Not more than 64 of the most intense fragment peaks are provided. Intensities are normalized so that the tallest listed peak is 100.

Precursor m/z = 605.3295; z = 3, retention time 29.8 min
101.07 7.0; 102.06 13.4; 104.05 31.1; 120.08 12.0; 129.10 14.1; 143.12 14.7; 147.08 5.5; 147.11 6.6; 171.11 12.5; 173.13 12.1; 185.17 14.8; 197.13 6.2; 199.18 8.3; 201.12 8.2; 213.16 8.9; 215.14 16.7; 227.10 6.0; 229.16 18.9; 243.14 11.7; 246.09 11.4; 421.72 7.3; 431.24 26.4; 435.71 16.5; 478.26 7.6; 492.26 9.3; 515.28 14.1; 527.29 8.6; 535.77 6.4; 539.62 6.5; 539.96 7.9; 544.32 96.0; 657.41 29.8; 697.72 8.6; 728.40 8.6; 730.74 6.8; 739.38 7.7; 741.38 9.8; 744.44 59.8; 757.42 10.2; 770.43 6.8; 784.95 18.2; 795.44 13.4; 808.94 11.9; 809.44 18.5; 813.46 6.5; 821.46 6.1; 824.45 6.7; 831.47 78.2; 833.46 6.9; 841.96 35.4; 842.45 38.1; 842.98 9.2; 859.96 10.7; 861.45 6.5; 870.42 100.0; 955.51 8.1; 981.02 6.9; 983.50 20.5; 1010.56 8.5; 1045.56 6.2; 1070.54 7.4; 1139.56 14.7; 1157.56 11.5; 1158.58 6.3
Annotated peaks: y1 (147.08), y3 (431.24), y4 (544.32), y5 (657.41), y6 (744.44), y7 (831.47), y12^2 (728.40), y13^2 (784.95), y14^2 (841.96), b2 (246.09), b4 (515.28), b6 (741.38), b7 (870.42), b7^2 (435.71), b8 (983.50), b8^2 (492.26), b9 (1070.54), b9^2 (535.77), b13^2 (770.43), y4-NH3 (527.29), y7-H2O (813.46), y14-NH3^2 (833.46), b10-H2O (1139.56), a8 (955.51), int IS-CO (173.13), int IS (201.12), int EI-CO (215.14), int PE (227.10), int EI (243.14), Imm-Q (101.07), Imm-E (102.06), Imm-M (104.05)
Ranked matches:
* MNLRPEEISSIIRQQ (0.99)
Formula: C76H132N24O25S; Monoisotopic mass: 1812.9516 Da; Error: +8.3 ppm; Share of listed intensity explained: 68%; Bonds covered: 13 of 14; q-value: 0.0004; Observed mass: 1812.967 Da; Order taken from the database: P5-E6

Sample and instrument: The sample originates from Desulfofundulus sp. TPOSR. Conditions of this sample: strain: TPOSR (DSM 110707); genome: GCF_011393055.1; material: cells; treatment: methanol (20 mM) as electron donor; time: mid-exponential phase. The proteins had been digested by trypsin. Mass spectrometer Orbitrap Exploris 480, fragmentation HCD.